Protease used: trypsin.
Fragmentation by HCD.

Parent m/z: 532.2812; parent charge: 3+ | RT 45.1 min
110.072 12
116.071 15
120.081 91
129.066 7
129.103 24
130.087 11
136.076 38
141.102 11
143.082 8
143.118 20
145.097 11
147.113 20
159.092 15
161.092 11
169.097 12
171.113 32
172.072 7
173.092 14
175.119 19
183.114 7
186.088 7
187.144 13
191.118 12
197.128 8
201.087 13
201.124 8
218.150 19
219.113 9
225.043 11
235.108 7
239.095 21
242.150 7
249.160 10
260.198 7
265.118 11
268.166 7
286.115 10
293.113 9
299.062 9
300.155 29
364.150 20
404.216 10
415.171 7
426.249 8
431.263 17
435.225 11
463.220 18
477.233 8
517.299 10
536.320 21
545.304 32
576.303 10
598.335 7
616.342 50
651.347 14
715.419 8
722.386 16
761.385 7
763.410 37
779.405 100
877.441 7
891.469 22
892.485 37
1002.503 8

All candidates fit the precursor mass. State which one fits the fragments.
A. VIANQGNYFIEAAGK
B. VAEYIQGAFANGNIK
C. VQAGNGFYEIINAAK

The answer is B.

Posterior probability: 99%
What each peak is: [(120.081, "Imm-F"), (616.342, "y6+"), (136.076, "Imm-Y"), (763.410, "y7+"), (171.113, "b2+"), (545.304, "y5+"), (300.155, "b3+"), (129.103, "y1-H2O+"), (891.469, "y9+"), (364.150, "internal-AEY"), (147.113, "y1+"), (143.118, "a2+"), (463.220, "b4+"), (431.263, "y4+"), (201.087, "internal-AE"), (191.118, "internal-AF-CO"), (435.225, "a4+"), (265.118, "internal-EY-CO"), (130.087, "y1-NH3+"), (286.115, "internal-NGN"), (576.303, "b5+"), (293.113, "internal-EY"), (219.113, "internal-AF"), (1002.503, "y10-NH3+"), (477.233, "internal-AEYI"), (186.088, "internal-QG"), (260.198, "y2+"), (172.072, "internal-NG"), (242.150, "internal-IQ"), (129.066, "internal-GA"), (761.385, "b7+")]
Further peaks fit a co-eluting peptide: ATIGADFLTR, 2+, precursor 532.79. Ions: b2+ 173.092, y1+ 175.119, y4+ 536.320, y5+ 651.347, y6+ 722.386, y7+ 779.405, y8+ 892.485